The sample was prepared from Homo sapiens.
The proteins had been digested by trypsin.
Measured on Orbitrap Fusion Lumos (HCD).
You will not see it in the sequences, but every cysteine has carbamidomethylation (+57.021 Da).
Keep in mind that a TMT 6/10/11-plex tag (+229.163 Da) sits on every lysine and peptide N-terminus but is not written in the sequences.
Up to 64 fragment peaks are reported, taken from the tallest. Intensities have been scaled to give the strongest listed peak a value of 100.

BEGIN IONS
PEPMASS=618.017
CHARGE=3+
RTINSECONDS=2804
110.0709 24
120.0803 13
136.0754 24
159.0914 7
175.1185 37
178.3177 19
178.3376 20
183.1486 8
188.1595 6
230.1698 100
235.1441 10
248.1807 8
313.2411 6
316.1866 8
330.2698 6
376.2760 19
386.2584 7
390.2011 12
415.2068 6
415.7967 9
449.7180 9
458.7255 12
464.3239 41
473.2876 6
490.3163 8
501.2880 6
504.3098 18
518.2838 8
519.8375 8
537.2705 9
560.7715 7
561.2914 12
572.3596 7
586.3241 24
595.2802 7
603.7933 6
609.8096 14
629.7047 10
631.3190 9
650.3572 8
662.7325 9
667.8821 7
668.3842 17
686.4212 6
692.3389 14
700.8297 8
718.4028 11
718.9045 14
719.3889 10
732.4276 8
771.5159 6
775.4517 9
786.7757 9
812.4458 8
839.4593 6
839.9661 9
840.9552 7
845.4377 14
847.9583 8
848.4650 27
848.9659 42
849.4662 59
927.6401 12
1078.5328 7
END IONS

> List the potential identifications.
CFIKPTETLER (prob. 99%)

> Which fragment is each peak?
120.0803 -> F immonium, 175.1185 -> y1, 230.1698 -> tag ion, 390.2011 -> b1, 504.3098 -> b4++, 537.2705 -> b2, 650.3572 -> b3, 667.8821 -> b7++, 718.4028 -> b8++, 718.9045 -> b8++ isotope, 839.4593 -> b10++, 839.9661 -> b10++ isotope, 845.4377 -> y7

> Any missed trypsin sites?
It has none.

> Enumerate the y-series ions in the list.
y1 and y7.

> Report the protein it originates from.
Protein CLEC16A (CLEC16A, Q2KHT3), residues 364 to 374.